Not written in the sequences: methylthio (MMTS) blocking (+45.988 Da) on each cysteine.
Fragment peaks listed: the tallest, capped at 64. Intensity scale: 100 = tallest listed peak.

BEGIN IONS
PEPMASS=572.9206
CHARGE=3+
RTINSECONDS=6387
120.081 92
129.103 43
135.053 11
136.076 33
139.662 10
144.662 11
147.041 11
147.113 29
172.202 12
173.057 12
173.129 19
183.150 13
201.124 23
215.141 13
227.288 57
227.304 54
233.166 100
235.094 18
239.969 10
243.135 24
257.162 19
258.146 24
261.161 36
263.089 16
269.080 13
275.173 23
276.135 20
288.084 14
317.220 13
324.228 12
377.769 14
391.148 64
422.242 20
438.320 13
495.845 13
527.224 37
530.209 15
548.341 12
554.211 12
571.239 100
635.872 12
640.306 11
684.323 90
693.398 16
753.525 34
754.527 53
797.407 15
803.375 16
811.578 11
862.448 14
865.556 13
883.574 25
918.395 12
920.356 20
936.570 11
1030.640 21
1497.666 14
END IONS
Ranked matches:
- LCQIEDGDIICFQK, probability 99%
Modified residues: only the fixed ones
Molecular formula: C72H117N17O23S4
Precursor error: +0.5 ppm
Intensity explained: 41%
Observed mass: 1715.740 Da
Explained peaks:
147.11	y1
275.17	y2
422.24	y3
571.24	y4
684.32	y5
797.41	y6
263.09	b2
391.15	b3
920.36	b8
129.10	y1-18
257.16	y2-18
258.15	y2-17
554.21	y4-17
235.09	a2
288.08	internal DGD
120.08	imm(F)

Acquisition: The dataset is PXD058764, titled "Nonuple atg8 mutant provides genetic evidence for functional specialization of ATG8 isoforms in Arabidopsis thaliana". Organism(s): Arabidopsis thaliana. Sample conditions: strain: Col-0; material: seedlings, 7-day-old; extract: streptavidin pull-down of biotinylated proteins, on-bead trypsin digest. Digestion: trypsin. Acquisition details: instrument Orbitrap Exploris 480, fragmentation HCD.